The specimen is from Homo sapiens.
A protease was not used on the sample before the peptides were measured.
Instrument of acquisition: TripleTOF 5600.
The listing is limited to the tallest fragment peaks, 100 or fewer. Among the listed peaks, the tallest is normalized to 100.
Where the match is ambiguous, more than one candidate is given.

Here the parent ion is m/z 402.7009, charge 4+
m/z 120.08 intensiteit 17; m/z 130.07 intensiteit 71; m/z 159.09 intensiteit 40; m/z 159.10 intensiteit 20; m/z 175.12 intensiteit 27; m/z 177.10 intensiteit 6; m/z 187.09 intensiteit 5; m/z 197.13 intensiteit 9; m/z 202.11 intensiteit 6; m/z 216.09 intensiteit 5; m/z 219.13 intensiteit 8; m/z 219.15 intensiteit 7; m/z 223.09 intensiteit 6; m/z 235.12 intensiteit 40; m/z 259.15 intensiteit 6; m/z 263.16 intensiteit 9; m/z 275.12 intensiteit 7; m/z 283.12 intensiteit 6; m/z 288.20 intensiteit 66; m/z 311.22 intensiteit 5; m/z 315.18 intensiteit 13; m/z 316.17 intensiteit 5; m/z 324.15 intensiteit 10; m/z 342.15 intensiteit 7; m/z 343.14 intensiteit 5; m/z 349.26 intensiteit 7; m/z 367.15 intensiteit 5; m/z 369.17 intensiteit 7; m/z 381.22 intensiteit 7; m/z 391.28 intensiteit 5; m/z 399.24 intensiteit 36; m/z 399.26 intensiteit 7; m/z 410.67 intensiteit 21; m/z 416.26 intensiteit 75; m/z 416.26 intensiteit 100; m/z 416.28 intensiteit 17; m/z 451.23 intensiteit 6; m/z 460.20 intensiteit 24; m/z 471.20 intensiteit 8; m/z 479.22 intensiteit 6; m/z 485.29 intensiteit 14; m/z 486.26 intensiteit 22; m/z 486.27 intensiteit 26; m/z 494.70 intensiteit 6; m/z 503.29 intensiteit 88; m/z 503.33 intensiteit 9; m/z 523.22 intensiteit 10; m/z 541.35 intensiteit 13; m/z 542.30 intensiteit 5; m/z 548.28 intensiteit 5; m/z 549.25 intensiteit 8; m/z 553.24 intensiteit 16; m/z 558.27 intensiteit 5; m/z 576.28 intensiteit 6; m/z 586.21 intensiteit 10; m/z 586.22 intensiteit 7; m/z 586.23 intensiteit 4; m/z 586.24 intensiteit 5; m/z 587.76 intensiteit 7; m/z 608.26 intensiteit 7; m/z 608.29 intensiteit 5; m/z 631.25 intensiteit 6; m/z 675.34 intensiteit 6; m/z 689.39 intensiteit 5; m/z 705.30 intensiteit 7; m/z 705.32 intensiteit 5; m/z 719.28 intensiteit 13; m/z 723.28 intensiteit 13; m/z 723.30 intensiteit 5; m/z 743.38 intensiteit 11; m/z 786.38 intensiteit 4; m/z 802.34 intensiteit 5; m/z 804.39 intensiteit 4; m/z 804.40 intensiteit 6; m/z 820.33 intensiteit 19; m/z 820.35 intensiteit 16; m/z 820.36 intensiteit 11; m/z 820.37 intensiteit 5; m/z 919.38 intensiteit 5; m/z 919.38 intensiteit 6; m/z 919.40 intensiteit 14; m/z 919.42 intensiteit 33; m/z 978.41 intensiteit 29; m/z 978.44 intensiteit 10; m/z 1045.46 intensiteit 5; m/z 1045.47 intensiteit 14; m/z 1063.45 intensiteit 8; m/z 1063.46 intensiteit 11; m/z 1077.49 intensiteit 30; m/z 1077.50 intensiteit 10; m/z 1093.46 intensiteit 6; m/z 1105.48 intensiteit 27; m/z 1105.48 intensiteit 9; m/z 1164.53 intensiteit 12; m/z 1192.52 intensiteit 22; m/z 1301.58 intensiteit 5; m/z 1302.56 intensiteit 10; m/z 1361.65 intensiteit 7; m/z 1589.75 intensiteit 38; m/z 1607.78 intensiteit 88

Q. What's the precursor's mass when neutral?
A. 1606.774 Da, where the mass equals 4 times (m/z − 1.00728).

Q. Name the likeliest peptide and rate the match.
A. VPHHGFEDWSQIR
ID confidence: secure

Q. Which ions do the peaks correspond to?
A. 120.08 = imm F; 159.09 = imm W; 175.12 = y1; 197.13 = b2; 288.20 = y2; 316.17 = b3-18; 342.15 = int(HGF); 369.17 = b9(3+); 399.24 = y3-17; 416.26 = y3; 460.20 = b8(2+); 471.20 = int(HGFE); 479.22 = int(HHGF); 485.29 = y4-18; 486.26 = y4-17; 503.29 = y4; 553.24 = b9(2+); 587.76 = b10-18(2+); 675.34 = b6; 786.38 = b7-18; 804.39 = b7; 804.40 = y6; 919.40 = b8; 1077.49 = a9; 1105.48 = b9; 1192.52 = b10; 1302.56 = b11-18; 1607.78 = p

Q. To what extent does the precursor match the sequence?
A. The theoretical m/z is 402.6983, which gives an error of +6.5 ppm.

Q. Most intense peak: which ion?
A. The peak at m/z 416.26 belongs to y3, i.e. the last 3 residues (QIR), charge 1+.